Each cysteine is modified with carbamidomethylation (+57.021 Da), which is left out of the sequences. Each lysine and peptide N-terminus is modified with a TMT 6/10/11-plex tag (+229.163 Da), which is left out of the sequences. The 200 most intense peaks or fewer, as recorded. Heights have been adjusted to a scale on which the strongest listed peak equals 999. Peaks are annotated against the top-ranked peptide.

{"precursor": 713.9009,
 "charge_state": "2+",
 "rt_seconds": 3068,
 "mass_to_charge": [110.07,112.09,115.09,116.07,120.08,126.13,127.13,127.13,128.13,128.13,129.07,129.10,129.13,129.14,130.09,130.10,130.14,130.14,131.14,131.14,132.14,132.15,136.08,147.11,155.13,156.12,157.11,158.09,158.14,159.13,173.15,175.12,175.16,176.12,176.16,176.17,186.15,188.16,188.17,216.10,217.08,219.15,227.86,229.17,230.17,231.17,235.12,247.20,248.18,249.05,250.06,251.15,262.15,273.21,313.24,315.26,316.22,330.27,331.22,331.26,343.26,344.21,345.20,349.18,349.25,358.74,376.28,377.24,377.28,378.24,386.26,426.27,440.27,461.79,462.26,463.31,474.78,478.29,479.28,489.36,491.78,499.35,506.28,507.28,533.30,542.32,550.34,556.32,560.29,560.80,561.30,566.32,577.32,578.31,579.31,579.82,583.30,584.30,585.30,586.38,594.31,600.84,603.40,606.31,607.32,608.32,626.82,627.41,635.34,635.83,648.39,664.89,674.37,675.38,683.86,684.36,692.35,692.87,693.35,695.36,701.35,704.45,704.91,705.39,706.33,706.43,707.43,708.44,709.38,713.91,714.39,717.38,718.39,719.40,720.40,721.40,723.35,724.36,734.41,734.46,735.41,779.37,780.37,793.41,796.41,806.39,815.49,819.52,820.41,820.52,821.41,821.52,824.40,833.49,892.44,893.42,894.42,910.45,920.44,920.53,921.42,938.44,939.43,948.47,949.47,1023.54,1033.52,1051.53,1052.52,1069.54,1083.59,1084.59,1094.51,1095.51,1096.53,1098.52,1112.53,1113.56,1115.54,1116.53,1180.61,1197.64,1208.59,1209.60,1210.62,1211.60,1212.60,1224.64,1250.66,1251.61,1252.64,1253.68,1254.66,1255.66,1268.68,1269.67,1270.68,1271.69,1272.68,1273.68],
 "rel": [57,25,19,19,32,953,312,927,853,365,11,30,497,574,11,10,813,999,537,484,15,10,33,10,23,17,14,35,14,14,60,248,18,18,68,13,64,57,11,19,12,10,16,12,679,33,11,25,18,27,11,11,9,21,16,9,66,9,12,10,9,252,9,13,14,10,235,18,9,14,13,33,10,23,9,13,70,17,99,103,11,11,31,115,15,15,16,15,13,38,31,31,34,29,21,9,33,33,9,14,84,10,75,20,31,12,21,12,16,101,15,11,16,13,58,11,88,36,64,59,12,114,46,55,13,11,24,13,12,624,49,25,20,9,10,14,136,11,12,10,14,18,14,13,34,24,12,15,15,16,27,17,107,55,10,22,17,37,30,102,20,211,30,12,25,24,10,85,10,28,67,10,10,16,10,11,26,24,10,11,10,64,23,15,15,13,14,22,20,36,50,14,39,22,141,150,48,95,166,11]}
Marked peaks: [(126.13, "reporter ion"), (127.13, "reporter ion"), (127.13, "reporter ion"), (128.13, "reporter ion"), (128.13, "reporter ion"), (129.13, "reporter ion"), (129.14, "reporter ion"), (130.14, "reporter ion"), (130.14, "reporter ion"), (131.14, "reporter ion"), (131.14, "reporter ion"), (132.14, "reporter ion iso1"), (132.15, "reporter ion iso1"), (136.08, "imm. Y"), (230.17, "cleaved tag"), (231.17, "cleaved tag iso1"), (316.22, "a1"), (344.21, "b1"), (376.28, "y1"), (377.28, "y1 iso1"), (479.28, "a2"), (489.36, "y2"), (507.28, "b2"), (533.30, "y7-H2O²⁺"), (566.32, "a3"), (586.38, "y3-NH3"), (594.31, "b3"), (603.40, "y3"), (695.36, "a4"), (704.45, "y4"), (705.39, "parent-NH3²⁺"), (706.33, "b4-NH3"), (713.91, "parent²⁺"), (723.35, "b4"), (724.36, "b4 iso1"), (796.41, "a5"), (806.39, "b5-H2O"), (815.49, "y5-H2O"), (824.40, "b5"), (833.49, "y5"), (910.45, "a6"), (920.44, "b6-H2O"), (920.53, "y6"), (921.42, "b6-NH3"), (938.44, "b6"), (1023.54, "a7"), (1033.52, "b7-H2O"), (1051.53, "b7"), (1083.59, "y7"), (1084.59, "y7 iso1")]
First choice: NYSETNIK - 99%
Elemental formula: C57[13C]8H105N13[15N]2O20
Calculated mass: 1425.7869 Da
Precursor error: +0.2 ppm
Share of listed intensity explained: 74%
Organism: Drosophila melanogaster
Observed mass: 1425.787 Da
Order taken from the database: none

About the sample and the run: organism=Drosophila melanogaster. Digestion enzyme: trypsin. Dissociation method: HCD.